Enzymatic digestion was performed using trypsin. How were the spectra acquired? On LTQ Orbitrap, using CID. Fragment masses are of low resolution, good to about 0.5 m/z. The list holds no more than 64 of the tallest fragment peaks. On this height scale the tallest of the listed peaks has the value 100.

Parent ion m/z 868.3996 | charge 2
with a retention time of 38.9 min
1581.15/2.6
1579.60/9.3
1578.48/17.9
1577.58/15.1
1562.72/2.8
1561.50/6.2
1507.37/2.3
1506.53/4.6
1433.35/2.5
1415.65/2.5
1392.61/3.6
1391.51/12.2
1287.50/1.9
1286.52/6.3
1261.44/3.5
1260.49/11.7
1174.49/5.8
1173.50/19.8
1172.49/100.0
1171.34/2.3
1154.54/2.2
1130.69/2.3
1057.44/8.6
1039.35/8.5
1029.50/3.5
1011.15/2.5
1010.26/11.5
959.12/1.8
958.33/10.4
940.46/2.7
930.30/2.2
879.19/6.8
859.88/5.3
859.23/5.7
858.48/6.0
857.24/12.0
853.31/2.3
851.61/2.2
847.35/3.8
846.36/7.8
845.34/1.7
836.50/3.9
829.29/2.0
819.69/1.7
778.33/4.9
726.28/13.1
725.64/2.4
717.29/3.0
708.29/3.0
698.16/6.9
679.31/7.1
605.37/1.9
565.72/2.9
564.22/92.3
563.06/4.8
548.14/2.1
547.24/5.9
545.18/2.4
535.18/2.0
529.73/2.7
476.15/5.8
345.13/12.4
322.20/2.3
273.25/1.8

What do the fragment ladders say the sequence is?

A neutral mass of 1734.785 Da follows from the precursor at m/z 868.3996 with charge 2+.

y ions: C-terminus first, starting mass water plus a proton (19.018):
y(n) 564.22: +545.20 = a gap, not read here
y(n) 679.31: +115.09 = D
y(n) 778.33: +99.02 = V
y(n) 1010.26: +231.93 = a gap consistent with C + E, or M + T
y(n) 1173.50: +163.24 = Y
y(n) 1260.49: +86.99 = S
y(n) 1391.51: +131.02 = M
From the final y ion to the whole peptide (MH+): 344.28 = D with the terminal +229.16

b ladder, starting at 1.007 for a proton, read from the N-terminus:
b1 345.13: +344.12 = D with the terminal +229.16
b2 476.15: +131.02 = M
b3 563.06: +86.91 = S
b4 726.28: +163.22 = Y
b5 857.24: +130.96 = M
b6 958.33: +101.09 = T
b7 1057.44: +99.11 = V
b8 1172.49: +115.05 = D
b9 1286.52: +114.03 = N
b11 1561.50: +274.98 = a gap consistent with F + Q, or M(+15.99) + Q
Gap from the last b ion to MH+ - H2O: 156.28 = R

What the steps support is (+229.16)-DMSYMTVDN<274.98>R; they leave the rest open.

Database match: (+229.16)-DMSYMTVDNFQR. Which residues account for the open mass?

274.98 Da is FQ, whose residues add up to 275.127.
The peptide's calculated mass is 1734.791 Da.

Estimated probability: 99%
Fragment assignments: 345.13 [b1], 476.15 [b2], 535.18 [a3], 545.18 [b3-H2O], 547.24 [y4-NH3], 548.14 [y4-NH3 iso1], 563.06 [b3], 564.22 [y4], 679.31 [y5], 708.29 [b4-H2O], 726.28 [b4], 778.33 [y6], 829.29 [a5], 857.24 [b5], 930.30 [a6], 940.46 [b6-H2O], 958.33 [b6], 1010.26 [y8], 1011.15 [y8 iso1], 1029.50 [a7], 1039.35 [b7-H2O], 1057.44 [b7], 1154.54 [b8-H2O], 1172.49 [b8], 1173.50 [y9], 1174.49 [y9 iso1], 1260.49 [y10], 1261.44 [y10 iso1], 1286.52 [b9], 1287.50 [b9 iso1], 1391.51 [y11], 1392.61 [y11 iso1], 1415.65 [b10-H2O], 1561.50 [b11]